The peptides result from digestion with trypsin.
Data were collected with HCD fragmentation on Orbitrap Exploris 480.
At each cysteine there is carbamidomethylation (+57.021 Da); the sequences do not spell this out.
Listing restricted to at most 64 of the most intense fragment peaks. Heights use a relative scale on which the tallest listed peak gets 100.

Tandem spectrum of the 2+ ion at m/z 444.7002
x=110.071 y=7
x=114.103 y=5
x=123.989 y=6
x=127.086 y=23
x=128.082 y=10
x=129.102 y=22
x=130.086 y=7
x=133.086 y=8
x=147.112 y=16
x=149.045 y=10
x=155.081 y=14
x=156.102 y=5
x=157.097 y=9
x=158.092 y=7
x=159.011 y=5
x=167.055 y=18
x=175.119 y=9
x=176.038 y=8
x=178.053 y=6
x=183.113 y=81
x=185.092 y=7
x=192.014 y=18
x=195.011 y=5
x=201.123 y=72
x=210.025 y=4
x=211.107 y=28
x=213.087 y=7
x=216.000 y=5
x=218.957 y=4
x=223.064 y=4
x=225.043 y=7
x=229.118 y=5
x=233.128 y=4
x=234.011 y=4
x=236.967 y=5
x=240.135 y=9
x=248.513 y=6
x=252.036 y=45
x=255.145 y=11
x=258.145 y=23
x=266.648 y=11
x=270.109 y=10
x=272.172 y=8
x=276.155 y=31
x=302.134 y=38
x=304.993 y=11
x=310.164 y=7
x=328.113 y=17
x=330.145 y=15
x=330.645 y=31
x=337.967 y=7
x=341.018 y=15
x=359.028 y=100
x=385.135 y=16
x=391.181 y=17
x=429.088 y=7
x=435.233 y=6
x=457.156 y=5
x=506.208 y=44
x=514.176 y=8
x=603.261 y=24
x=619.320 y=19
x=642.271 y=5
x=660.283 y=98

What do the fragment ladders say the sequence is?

The neutral mass is 887.386 Da for the 2+ precursor at m/z 444.7002.

y series, read from the C-terminus, starting from water plus a proton (19.018):
y1 147.112: +128.094 = K
y2 276.155: +129.043 = E
y3 391.181: +115.026 = D
y4 506.208: +115.027 = D
y5 603.261: +97.053 = P
y6 660.283: +57.022 = G
Step from the final y ion to the whole peptide (MH+): 228.11 = a gap, perhaps D + L/I, or E + V, or M + P

From these steps alone: [228.11 Da]GPDDEK.

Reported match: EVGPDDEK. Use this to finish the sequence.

- EV: calculated 228.111, observed 228.11
The whole peptide comes to 887.387 Da, against 887.386 measured.

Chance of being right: 99%
What each peak is:
660.283	y6
201.123	a2
506.208	y4
302.134	y5^2
330.645	y6^2
276.155	y2
211.107	b2-H2O
603.261	y5
258.145	a3
127.086	GP-CO internal
129.102	y1-H2O
391.181	y3
328.113	PDD internal
385.135	GPDD internal
147.112	y1
155.081	GP internal
270.109	GPD internal
157.097	VG internal
213.087	PD internal
130.086	y1-NH3
185.092	PD-CO internal
229.118	b2
642.271	y6-H2O
457.156	PDDE internal